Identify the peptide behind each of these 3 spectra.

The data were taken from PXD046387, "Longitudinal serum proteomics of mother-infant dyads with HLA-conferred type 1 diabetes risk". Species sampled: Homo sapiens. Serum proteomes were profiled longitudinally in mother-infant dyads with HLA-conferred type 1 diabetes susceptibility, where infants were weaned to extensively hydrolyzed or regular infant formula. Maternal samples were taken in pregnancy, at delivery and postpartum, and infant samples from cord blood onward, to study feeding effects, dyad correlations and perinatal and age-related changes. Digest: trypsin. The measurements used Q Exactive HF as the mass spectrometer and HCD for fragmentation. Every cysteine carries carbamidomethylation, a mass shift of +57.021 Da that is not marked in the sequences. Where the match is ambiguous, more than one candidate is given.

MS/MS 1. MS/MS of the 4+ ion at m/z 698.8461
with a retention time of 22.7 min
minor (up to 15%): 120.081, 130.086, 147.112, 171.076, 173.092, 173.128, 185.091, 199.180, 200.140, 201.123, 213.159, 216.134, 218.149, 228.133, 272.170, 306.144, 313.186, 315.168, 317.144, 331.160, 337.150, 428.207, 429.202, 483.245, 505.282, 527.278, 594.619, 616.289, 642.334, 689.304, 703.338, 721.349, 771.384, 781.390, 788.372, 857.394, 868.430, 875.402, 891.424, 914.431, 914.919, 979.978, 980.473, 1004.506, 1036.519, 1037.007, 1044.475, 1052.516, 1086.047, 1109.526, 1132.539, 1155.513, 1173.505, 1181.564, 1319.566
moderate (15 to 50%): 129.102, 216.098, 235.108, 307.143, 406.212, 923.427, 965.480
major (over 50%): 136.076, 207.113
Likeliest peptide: YAATSQVLLPSKDVM(+15.99)QGTDEHVVCK (prob. 99%)
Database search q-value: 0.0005
Source protein: Immunoglobulin heavy constant mu (IGHM, P01871)
Location: 65-89
Measured neutral mass: 2791.355 Da
Fragment assignments: y1-18 at 129.10 | y1-17 at 130.09 | Y immonium at 136.08 | y1 at 147.11 | int(AT) at 173.09 | int(PS) at 185.09 | int(QV-28) at 200.14 | a2 at 207.11 | int(VL) at 213.16 | int(SQ) at 216.10 | int(SK) at 216.13 | int(QV) at 228.13 | b2 at 235.11 | b3 at 306.14 | y2 at 307.14 | int(PSK) at 313.19 | int(SQV) at 315.17 | int(TSQ) at 317.14 | int(SKD) at 331.16 | y3 at 406.21 | y4 at 505.28 | int(PSKDV) at 527.28 | y5 at 642.33 | b7-18 at 703.34 | b7 at 721.35 | y6 at 771.38 | y16-64^2 at 891.42 | y16-18^2 at 914.43 | y16-17^2 at 914.92 | y16^2 at 923.43 | y17^2 at 979.98 | y17^2 iso1 at 980.47 | y18-64^2 at 1004.51 | y18^2 at 1036.52 | y9 at 1044.48 | y19^2 at 1086.05 | y10-17 at 1155.51 | y11 at 1319.57

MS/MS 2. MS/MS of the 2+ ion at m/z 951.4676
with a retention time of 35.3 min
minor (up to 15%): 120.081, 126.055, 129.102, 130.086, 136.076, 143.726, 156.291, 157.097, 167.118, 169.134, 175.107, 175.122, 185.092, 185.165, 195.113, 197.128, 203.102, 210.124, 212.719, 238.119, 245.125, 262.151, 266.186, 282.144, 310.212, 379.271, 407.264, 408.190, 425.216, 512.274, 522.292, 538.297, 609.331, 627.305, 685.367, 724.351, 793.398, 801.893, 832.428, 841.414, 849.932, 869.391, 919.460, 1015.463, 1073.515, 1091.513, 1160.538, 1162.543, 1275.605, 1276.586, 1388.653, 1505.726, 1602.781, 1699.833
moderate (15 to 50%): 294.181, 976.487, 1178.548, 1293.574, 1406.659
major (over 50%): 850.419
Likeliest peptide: TTPPVLDSDGSFFLYSR (prob. 99%)
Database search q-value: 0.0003
Source protein: Immunoglobulin heavy constant gamma 4 (IGHG4, P01861)
Location: 273-289
Measured neutral mass: 1900.921 Da
Fragment assignments: F immonium at 120.08 | Y immonium at 136.08 | int(PP-28) at 167.12 | int(PV-28) at 169.13 | a2 at 175.11 | b2-18 at 185.09 | int(PP) at 195.11 | int(PV) at 197.13 | b2 at 203.10 | y2-17 at 245.13 | y2 at 262.15 | b3-18 at 282.14 | int(PPV) at 294.18 | int(PVL) at 310.21 | int(PPVL) at 407.26 | y3-17 at 408.19 | y3 at 425.22 | int(PVLDS) at 512.27 | int(PPVLD) at 522.29 | y4 at 538.30 | y5 at 685.37 | y14^2 at 801.89 | y6 at 832.43 | y15-18^2 at 841.41 | y15^2 at 850.42 | y7 at 919.46 | y8 at 976.49 | y9 at 1091.51 | y10-18 at 1160.54 | y10 at 1178.55 | y11 at 1293.57 | y12-18 at 1388.65 | y12 at 1406.66 | y13 at 1505.73 | y14 at 1602.78 | y15 at 1699.83

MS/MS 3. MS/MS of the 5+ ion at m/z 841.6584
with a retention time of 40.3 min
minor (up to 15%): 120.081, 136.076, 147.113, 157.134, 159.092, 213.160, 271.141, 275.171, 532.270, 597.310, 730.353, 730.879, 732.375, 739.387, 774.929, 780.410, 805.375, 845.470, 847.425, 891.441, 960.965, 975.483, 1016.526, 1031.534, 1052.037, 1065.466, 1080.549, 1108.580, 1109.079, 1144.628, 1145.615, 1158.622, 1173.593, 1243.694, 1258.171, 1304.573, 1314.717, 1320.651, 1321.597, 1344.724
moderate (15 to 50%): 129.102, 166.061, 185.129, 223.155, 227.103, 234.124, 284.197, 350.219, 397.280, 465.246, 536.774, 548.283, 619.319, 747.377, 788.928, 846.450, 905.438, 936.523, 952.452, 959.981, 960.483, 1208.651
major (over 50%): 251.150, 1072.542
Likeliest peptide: LHVDPENFKLLGNVLVTVLAIHFGKEFTPEVQASWQK (prob. 99%)
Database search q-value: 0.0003
Measured neutral mass: 4203.256 Da
Fragment assignments: F immonium at 120.08 | y1-18 at 129.10 | y1 at 147.11 | int(LA-28) at 157.13 | W immonium at 159.09 | int(LA) at 185.13 | int(VL) at 213.16 | a2 at 223.16 | int(PE) at 227.10 | b2 at 251.15 | int(GNV) at 271.14 | y2 at 275.17 | int(LLG) at 284.20 | b3 at 350.22 | int(VLAI) at 397.28 | b4 at 465.25 | b9-17^2 at 532.27 | y9^2 at 536.77 | y4 at 548.28 | y5 at 619.32 | y6-17 at 730.35 | b13-17^2 at 730.88 | b13^2 at 739.39 | y6 at 747.38 | b14-17^2 at 780.41 | b14^2 at 788.93 | b7 at 805.38 | b15^2 at 845.47 | y7 at 846.45 | y15^2 at 891.44 | b17-18^2 at 936.52 | b8 at 952.45 | y16^2 at 959.98 | y16^2 iso1 at 960.48 | y8 at 975.48 | y17^2 at 1016.53 | y18^2 at 1052.04 | y9 at 1072.54 | b9 at 1080.55 | y19^2 at 1108.58 | y19^2 iso1 at 1109.08 | y10 at 1173.59 | y22^2 at 1258.17 | y23^2 at 1314.72 | y11 at 1320.65